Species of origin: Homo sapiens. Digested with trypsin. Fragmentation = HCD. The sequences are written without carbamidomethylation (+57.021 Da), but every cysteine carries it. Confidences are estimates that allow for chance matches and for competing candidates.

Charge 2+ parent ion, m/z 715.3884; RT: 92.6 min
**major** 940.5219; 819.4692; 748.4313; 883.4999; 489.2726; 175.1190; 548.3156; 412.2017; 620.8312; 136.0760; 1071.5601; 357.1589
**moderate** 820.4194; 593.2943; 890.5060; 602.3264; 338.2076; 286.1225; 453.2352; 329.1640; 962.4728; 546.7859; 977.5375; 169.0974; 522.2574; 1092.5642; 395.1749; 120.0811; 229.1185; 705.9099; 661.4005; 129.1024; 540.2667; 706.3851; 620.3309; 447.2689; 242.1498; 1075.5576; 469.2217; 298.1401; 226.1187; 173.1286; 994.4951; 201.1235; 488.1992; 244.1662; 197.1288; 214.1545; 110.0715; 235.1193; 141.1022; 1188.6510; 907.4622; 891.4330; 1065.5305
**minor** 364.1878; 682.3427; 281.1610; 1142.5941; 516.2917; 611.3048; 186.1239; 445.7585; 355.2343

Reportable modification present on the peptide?
Yes. Modification(s): cyclisation to pyroglutamate on the N-terminus.

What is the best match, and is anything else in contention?
[Gln->pyro-Glu]-QILDSAASLTGSKR (prob. 0.99)

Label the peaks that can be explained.
175.1190 is y1+, 447.2689 is y4+, 548.3156 is y5+, 661.4005 is y6+, 748.4313 is y7+, 819.4692 is y8+, 890.5060 is y9+, 445.7585 is y9++, 977.5375 is y10+, 489.2726 is y10++, 1092.5642 is y11+, 546.7859 is y11++, 338.2076 is b3+, 453.2352 is b4+, 540.2667 is b5+, 611.3048 is b6+, 682.3427 is b7+, 522.2574 is b5-H2O+, 593.2943 is b6-H2O+, 197.1288 is a2+, 706.3851 is prec-H2O++, 173.1286 is int(SL-CO), 201.1235 is int(SL), 229.1185 is int(LD)

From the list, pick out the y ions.
y1, y4, y5, y6, y7, y8, y9, y10 and y11.

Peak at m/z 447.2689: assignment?
The ion y4+ accounts for m/z 447.2689: the last 4 residues (GSKR), charge 1+.